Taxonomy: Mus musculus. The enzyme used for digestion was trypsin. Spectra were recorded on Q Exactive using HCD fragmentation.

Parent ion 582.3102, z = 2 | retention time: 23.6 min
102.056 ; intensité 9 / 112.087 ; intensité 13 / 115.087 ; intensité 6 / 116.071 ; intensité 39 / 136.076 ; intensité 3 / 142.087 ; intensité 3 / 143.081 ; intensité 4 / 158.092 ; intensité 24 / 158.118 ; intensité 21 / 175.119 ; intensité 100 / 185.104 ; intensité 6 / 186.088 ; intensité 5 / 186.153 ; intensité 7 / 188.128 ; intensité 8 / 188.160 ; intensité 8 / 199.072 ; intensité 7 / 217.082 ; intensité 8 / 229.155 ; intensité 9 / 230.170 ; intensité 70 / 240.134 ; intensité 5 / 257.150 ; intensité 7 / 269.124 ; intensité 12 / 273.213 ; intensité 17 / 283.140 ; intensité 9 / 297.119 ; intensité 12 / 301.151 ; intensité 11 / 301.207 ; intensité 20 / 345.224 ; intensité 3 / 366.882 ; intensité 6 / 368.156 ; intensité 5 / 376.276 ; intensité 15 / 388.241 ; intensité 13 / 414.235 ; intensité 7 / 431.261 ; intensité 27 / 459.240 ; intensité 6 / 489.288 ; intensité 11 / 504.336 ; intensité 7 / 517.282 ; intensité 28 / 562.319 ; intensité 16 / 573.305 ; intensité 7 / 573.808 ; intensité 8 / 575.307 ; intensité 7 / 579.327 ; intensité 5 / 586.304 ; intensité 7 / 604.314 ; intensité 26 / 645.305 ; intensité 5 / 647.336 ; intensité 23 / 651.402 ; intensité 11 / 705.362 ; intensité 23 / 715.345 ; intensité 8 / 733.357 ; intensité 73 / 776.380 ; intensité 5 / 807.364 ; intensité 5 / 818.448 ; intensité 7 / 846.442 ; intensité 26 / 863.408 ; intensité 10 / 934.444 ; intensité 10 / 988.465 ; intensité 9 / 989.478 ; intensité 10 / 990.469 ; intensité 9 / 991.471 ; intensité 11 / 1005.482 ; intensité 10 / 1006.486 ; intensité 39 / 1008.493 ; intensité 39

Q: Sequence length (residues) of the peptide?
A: Residue count: 8.

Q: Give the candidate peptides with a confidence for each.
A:
  [TMT6plex]-ASESELE[Methyl]R (very likely)

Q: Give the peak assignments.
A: E immonium at 102.056 | R-NH3 immonium at 112.087 | y(1)-NH3 at 158.092 | y(1) at 175.119 | SE-H2O internal at 199.072 | SE internal at 217.082 | LE[Methyl]-CO internal at 229.155 | whole tag at 230.170 | LE[Methyl] internal at 257.150 | a(1) at 273.213 | y(2)-NH3 at 301.151 | b(1) at 301.207 | b(2) at 388.241 | y(3)-NH3 at 414.235 | y(3) at 431.261 | a(3) at 489.288 | b(3) at 517.282 | p-H2O^2 at 573.305 | p-H2O^2 13C at 573.808 | b(4)-H2O at 586.304 | b(4) at 604.314 | y(5) at 647.336 | a(5) at 705.362 | b(5)-H2O at 715.345 | b(5) at 733.357 | y(6) at 776.380 | a(6) at 818.448 | b(6) at 846.442 | y(7) at 863.408

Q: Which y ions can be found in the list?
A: y1, y3, y5, y6 and y7.